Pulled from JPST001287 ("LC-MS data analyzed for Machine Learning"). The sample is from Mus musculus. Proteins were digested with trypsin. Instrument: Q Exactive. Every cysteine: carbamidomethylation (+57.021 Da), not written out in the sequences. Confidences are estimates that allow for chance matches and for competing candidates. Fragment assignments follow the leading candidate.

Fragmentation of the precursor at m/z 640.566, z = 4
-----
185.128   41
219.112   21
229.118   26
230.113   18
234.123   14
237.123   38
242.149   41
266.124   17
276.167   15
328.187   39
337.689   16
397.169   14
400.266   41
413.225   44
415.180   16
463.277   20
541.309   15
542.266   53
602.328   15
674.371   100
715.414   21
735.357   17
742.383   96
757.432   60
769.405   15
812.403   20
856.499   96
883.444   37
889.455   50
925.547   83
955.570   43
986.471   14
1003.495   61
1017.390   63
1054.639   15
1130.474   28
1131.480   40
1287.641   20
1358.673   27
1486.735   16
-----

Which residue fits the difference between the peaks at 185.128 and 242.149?
The residue matching the gap of 57.021 is glycine (G), residue mass 57.021.

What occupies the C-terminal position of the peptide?
Arginine, i.e. R.

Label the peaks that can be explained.
  276.167 y2
  413.225 y3
  542.266 y4
  742.383 y6
  889.455 y7
  1003.495 y8
  1287.641 y12
  1358.673 y13
  1486.735 y14
  812.403 y15^2
  185.128 b2
  242.149 b3
  986.471 y8-NH3
  735.357 y14-NH3^2
  230.113 int GAT

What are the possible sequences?
LAGATYMDIHQAGGGINFTVEHTR [99%]